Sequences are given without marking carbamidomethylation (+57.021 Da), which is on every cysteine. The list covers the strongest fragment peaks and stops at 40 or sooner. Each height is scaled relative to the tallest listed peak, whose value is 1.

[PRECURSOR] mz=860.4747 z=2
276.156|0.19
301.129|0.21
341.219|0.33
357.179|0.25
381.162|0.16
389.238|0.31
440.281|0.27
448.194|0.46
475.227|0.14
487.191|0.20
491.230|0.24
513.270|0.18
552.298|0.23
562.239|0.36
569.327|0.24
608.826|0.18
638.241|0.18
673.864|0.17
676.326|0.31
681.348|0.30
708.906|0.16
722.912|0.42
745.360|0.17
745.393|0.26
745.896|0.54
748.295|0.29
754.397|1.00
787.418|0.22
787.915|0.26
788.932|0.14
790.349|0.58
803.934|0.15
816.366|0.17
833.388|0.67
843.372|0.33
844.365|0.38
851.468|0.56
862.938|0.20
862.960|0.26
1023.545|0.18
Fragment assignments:
276.156  y2
341.219  b3
389.238  y3
440.281  b4
552.298  y4
569.327  b5
681.348  y5
722.912  b12(2+)
745.393  y12-18(2+)
745.896  y12-17(2+)
754.397  y12(2+)
787.418  b13(2+)
787.915  b13(2+) iso1
803.934  y13(2+)
851.468  parent-18(2+)
1023.545  y8
What it could be: {"LVQVEKDKVEYLEK": "99%"}
Mods: none; Calculated monoisotopic mass: 1718.9455 Da; Mass error: -6.2 ppm; Cleavages seen: 11 of 13; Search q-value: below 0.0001; Order not fixed by the main ion series: D7-V9

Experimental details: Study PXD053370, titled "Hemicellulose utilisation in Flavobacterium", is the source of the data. Sampled organism(s): Flavobacterium sp. F52. Protease: trypsin. The mass spectrometer was Orbitrap Fusion.